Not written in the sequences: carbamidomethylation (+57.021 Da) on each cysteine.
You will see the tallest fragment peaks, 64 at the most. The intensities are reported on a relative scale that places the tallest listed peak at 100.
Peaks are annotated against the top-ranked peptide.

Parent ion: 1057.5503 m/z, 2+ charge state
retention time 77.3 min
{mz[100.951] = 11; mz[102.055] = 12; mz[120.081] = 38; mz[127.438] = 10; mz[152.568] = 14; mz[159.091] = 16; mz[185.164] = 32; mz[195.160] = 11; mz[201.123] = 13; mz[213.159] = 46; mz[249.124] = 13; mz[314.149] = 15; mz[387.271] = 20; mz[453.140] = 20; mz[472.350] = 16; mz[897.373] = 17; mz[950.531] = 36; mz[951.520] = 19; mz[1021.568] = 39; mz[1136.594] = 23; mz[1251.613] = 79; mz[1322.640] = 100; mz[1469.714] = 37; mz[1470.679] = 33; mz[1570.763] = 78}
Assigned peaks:
387.271: y3
950.531: y8
1021.568: y9
1136.594: y10
1251.613: y11
1322.640: y12
1469.714: y13
1570.763: y14
213.159: b2
185.164: a2
201.123: IS internal
249.124: TF internal
102.055: immonium E
120.081: immonium F
Potential peptides:
1. LVISMTFADDAGEYTIVIR, 0.99
Mods: none
Elemental formula: C95H152N22O30S
Monoisotopic mass: 2113.0765 Da
Intensity explained: 76%
Protein match: Titin (Ttn, A2ASS6)
Observed mass: 2113.086 Da
Residues whose order the peaks leave open: L1-V2, I3-M5, G12-I16, V17-R19

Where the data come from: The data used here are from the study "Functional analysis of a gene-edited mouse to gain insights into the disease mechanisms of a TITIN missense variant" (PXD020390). Organism: Mus musculus. The sample: material: heart. Protein cleavage by trypsin. Measurements were performed with Q Exactive as the instrument.